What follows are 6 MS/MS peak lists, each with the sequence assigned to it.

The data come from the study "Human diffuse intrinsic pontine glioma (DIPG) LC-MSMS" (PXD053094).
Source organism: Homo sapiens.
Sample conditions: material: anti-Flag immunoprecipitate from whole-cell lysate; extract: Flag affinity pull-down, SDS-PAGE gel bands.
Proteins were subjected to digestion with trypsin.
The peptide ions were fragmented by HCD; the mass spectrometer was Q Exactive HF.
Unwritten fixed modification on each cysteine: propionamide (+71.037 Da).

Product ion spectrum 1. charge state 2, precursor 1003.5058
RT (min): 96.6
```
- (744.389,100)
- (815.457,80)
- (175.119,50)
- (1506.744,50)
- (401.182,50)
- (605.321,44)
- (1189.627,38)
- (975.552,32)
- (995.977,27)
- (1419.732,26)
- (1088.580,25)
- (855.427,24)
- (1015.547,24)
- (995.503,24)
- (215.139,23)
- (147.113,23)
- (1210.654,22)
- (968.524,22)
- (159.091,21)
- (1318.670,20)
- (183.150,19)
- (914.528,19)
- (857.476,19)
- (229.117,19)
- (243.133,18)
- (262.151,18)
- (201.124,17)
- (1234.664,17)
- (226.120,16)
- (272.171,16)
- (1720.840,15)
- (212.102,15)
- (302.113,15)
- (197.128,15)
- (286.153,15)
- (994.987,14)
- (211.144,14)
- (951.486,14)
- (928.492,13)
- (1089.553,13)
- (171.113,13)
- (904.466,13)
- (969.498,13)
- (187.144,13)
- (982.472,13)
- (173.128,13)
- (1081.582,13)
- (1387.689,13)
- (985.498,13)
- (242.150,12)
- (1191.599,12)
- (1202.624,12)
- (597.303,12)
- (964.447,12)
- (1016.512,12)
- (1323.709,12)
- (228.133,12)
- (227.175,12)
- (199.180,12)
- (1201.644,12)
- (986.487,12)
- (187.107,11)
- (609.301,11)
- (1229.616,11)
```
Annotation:
- imm(W), 159.091
- y1, 175.119
- b2, 286.153
- b3, 401.182
- y4, 605.321
- y6, 815.457
- y7, 914.528
- prec-NH3++, 994.987
- y8, 1088.580
- y9, 1189.627
- y10, 1318.670
- y11, 1419.732
- y12, 1506.744
- y14, 1720.840
Shortlist:
- VWDVSTETCVPLPWFR | probable
Theoretical neutral mass: 2004.9768 Da | Stretches of unproven order: V1-W2, P11-L12, P13-F15

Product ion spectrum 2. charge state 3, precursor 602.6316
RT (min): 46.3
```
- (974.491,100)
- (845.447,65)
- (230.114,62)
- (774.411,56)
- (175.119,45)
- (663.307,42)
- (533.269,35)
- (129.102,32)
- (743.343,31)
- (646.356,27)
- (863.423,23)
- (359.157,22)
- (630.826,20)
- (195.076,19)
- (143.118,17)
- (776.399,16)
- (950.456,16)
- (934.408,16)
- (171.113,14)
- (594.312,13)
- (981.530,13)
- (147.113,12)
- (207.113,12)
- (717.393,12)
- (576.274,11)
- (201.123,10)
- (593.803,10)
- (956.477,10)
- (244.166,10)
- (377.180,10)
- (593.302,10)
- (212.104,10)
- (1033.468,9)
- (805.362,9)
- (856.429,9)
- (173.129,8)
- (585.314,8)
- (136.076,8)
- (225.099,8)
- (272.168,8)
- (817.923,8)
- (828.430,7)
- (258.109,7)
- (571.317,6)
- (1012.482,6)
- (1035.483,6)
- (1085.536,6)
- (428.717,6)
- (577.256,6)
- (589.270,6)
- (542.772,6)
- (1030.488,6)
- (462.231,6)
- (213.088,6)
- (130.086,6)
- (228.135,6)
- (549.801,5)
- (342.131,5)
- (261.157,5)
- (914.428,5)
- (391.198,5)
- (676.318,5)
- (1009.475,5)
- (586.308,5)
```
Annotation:
- y1, 175.119
- y3, 391.198
- b9++, 428.717
- y4, 462.231
- y5, 576.274
- y6, 663.307
- b8, 743.343
- a9, 828.430
- b9, 856.429
- y8, 863.423
- y9, 950.456
- b11-H2O, 1012.482
- b11, 1030.488
Shortlist:
- GGSRPSSNLSSLSNASER | confident
Theoretical neutral mass: 1804.8664 Da | Stretches of unproven order: G1-N8, S16-E17

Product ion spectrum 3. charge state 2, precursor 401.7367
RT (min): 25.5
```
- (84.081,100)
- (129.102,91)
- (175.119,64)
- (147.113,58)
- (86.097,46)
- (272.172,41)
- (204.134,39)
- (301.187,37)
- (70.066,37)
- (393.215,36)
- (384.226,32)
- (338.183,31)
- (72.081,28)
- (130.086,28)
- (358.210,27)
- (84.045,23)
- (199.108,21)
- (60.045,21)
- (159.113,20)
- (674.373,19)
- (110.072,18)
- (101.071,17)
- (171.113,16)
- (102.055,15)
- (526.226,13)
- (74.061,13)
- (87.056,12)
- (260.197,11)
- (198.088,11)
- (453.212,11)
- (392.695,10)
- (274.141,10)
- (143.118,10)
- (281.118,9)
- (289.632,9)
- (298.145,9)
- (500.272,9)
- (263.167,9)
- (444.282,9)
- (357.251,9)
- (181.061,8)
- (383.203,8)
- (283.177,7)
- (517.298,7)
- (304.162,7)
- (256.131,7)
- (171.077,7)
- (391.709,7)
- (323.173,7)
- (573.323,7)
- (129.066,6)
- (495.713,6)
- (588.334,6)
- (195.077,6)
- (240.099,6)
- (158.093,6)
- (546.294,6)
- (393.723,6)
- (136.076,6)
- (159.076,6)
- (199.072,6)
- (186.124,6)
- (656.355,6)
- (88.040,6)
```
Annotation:
- imm(S), 60.045
- imm(P), 70.066
- imm(T), 74.061
- imm(E-H2O), 84.045
- imm(K-NH3), 84.081
- imm(L/I), 86.097
- imm(E), 102.055
- y1-H2O, 129.102
- y1-NH3, 130.086
- y1, 147.113
- y2, 260.197
- y3, 357.251
- y4, 444.282
- y5, 573.323
- b6, 656.355
- y6, 674.373
Shortlist:
- KTESPIK | confident
Theoretical neutral mass: 801.4596 Da | Stretches of unproven order: none

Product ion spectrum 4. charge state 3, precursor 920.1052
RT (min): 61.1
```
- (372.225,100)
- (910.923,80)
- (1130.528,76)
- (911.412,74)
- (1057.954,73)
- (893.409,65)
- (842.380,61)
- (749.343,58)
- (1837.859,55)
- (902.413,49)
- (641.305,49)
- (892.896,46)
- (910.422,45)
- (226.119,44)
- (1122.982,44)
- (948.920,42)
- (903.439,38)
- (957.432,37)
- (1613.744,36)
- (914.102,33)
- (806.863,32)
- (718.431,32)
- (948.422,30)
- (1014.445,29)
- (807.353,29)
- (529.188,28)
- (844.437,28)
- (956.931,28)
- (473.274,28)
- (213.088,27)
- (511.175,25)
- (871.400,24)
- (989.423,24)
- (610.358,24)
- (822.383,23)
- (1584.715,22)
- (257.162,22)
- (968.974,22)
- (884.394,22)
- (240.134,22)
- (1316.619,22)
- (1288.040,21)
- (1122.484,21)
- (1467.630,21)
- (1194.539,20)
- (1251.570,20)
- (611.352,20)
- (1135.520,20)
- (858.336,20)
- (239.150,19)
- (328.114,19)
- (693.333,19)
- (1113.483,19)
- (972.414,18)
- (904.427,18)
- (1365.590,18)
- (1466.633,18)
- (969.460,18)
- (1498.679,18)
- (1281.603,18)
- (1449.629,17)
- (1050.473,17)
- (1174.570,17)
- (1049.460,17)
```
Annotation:
- internal PQ, 226.119
- b2-H2O, 239.150
- b2-NH3, 240.134
- b2, 257.162
- y3, 372.225
- y4, 473.274
- y11++, 641.305
- b6, 693.333
- y13++, 749.343
- b7, 822.383
- y15++, 842.380
- y7, 844.437
- b8-H2O, 903.439
- b8-NH3, 904.427
- y17-H2O++, 910.422
- y17-NH3++, 910.923
- prec-H2O+++, 914.102
- b18-H2O++, 948.920
- y18++, 968.974
- y21++, 1135.520
- y23++, 1251.570
- y11, 1281.603
- y14, 1584.715
- y17, 1837.859
Shortlist:
- KQTMGFEVPGVSSEENGHSFHTPQK | confident
Theoretical neutral mass: 2757.2817 Da | Stretches of unproven order: K1-Q2, T3-M4, G5-F6, P9-G10, S13-E14, E15-H18, S19-H21, P23-K25

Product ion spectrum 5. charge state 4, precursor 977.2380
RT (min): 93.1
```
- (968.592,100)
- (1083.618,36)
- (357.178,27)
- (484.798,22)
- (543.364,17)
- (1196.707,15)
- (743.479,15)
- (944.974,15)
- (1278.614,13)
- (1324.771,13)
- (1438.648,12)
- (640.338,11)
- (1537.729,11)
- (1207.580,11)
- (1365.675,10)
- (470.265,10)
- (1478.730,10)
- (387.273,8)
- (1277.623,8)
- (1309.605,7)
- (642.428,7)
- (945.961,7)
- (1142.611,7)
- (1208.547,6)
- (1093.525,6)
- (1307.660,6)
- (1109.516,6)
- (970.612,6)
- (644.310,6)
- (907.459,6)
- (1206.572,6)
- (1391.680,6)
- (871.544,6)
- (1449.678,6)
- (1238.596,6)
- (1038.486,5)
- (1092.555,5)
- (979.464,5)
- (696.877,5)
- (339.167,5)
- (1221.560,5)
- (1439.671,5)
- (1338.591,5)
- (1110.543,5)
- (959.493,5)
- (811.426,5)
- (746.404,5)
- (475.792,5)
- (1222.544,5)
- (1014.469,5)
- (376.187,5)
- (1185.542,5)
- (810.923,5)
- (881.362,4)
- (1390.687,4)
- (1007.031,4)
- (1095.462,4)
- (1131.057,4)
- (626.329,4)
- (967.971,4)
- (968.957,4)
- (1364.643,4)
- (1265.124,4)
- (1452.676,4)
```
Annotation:
- b3-H2O, 339.167
- b3, 357.178
- y3, 387.273
- b4, 470.265
- y9-H2O++, 475.792
- y9++, 484.798
- y5, 543.364
- y6, 642.428
- b5, 644.310
- y7, 743.479
- y8, 871.544
- y9, 968.592
- b9-H2O, 1014.469
- y10, 1083.618
- y11, 1196.707
- y24-NH3++, 1307.660
- y12, 1324.771
Shortlist:
- DLQLCSETASGVDVGGQHEWGELVQLDPQTVGVIVR | probable
Theoretical neutral mass: 3904.9265 Da | Stretches of unproven order: D1-Q3, S6-V24, G32-V33, I34-R36

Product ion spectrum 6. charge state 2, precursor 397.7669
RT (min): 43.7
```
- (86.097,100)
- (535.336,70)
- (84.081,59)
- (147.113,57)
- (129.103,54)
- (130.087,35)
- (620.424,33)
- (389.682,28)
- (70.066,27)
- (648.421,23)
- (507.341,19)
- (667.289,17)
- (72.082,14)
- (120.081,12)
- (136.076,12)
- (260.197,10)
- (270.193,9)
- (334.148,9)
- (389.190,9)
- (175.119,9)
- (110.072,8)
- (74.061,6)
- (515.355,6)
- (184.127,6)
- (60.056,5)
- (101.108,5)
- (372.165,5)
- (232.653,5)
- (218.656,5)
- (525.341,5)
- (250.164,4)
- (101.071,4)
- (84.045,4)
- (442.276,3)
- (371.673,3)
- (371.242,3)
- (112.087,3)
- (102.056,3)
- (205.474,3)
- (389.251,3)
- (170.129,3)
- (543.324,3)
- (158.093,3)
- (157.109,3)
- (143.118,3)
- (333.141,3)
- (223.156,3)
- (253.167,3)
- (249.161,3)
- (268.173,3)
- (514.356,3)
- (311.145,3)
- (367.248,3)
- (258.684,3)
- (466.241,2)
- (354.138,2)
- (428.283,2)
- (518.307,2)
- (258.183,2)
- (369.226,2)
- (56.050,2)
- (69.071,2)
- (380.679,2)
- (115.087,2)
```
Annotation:
- imm(P), 70.066
- imm(K-NH3), 84.081
- imm(L/I), 86.097
- imm(K), 101.108
- imm(R-NH3), 112.087
- y1-H2O, 129.103
- y1-NH3, 130.087
- y1, 147.113
- b4++, 232.653
- b2-NH3, 253.167
- y2, 260.197
- b5++, 268.173
- b2, 270.193
- b3, 367.248
- prec-NH3++, 389.251
- y4, 428.283
- a5, 507.341
- b5-NH3, 518.307
- y5, 525.341
- b5, 535.336
- a6, 620.424
- b6, 648.421
Shortlist:
- RIPPAIK | probable
Theoretical neutral mass: 793.5174 Da | Stretches of unproven order: R1-I2